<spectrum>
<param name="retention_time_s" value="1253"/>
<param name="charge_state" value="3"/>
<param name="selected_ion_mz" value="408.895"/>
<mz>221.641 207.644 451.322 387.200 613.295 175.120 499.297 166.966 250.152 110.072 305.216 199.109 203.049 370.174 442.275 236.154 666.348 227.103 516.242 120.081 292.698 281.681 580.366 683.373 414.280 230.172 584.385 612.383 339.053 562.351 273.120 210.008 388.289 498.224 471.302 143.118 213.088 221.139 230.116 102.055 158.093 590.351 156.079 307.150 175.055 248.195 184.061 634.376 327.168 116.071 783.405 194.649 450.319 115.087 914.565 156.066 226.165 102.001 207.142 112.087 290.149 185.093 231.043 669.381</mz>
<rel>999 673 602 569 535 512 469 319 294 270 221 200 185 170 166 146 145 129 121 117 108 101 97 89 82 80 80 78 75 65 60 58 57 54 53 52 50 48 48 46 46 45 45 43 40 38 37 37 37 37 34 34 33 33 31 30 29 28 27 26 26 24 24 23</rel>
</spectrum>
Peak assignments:
* 102.06 = E immonium
* 110.07 = H immonium
* 112.09 = R-17 immonium
* 158.09 = y1-17
* 175.12 = y1
* 185.09 = internal PD-28
* 199.11 = internal PE-28
* 213.09 = internal PD
* 221.64 = b1^2
* 227.10 = internal PE
* 250.15 = b2^2
* 273.12 = y2-17
* 290.15 = y2
* 305.22 = whole tag
* 307.15 = y5^2
* 370.17 = y3-17
* 387.20 = y3
* 414.28 = a1
* 442.28 = b1
* 471.30 = a2
* 499.30 = b2
* 516.24 = y4
* 584.39 = a3
* 612.38 = b3
* 613.30 = y5
* 783.41 = y7
Assignment: (tmtpro)-HGLPEPDR, secure
Mods: a TMTpro tag on the N-terminus
Chemical formula: C47[13C]7H86N14[15N]2O16
Calculated mass: 1223.6583 Da
Share of listed intensity explained: 59%
Bond coverage: 7 of 7
Protein: Brefeldin A-inhibited guanine nucleotide-exchange protein 2 (Arfgef2, A2A5R2)
Measured neutral mass: 1223.663 Da
Stretches of unproven order: none

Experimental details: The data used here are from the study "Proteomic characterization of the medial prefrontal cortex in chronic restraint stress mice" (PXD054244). The sample was obtained from Mus musculus. Conditions of this sample: material: medial prefrontal cortex. Digested with trypsin. The instrument in this experiment was Orbitrap Fusion Lumos.